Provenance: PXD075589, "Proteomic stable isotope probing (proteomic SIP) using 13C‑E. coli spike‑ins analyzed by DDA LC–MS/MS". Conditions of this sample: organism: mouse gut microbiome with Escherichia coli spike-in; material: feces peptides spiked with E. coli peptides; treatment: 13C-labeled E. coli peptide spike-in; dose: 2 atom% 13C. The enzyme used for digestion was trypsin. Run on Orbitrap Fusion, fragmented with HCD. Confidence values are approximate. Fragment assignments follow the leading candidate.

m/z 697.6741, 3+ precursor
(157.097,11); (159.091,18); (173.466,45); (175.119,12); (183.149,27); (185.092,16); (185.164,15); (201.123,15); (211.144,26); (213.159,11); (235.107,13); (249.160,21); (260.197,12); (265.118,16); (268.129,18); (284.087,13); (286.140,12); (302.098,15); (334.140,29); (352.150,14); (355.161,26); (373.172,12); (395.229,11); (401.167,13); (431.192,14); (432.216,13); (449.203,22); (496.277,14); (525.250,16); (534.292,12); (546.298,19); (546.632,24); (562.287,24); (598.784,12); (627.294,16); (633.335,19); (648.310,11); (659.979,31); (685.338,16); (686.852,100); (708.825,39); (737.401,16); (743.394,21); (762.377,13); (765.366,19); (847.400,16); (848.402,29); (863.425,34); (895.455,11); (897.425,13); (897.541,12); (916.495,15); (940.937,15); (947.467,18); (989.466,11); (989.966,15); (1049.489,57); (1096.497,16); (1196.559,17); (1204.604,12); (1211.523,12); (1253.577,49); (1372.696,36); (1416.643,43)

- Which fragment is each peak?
  a2 (183.149); b2 (211.144); int. PST-18 (268.129); int. PST (286.140); int. FGE (334.140); int. STY (352.150); y3 (395.229); y7(2+) (432.216); int. PSTY (449.203); y4 (496.277); y9(2+) (525.250); a5 (534.292); b5 (562.287); y10(2+) (598.784); y11(2+) (627.294); y5 (633.335); y17(3+) (659.979); y12(2+) (708.825); y6 (762.377); y13(2+) (765.366); y7 (863.425); b8 (895.455); y15(2+) (897.425); y16(2+) (940.937); y17(2+) (989.466); y17(2+) isotope (989.966); y9 (1049.489); y10 (1196.559); y11 (1253.577); y12 (1416.643)

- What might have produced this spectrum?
  LPSTYIYGFGETEHTTFK
Estimated confidence: high, 99%
Could also be: nothing close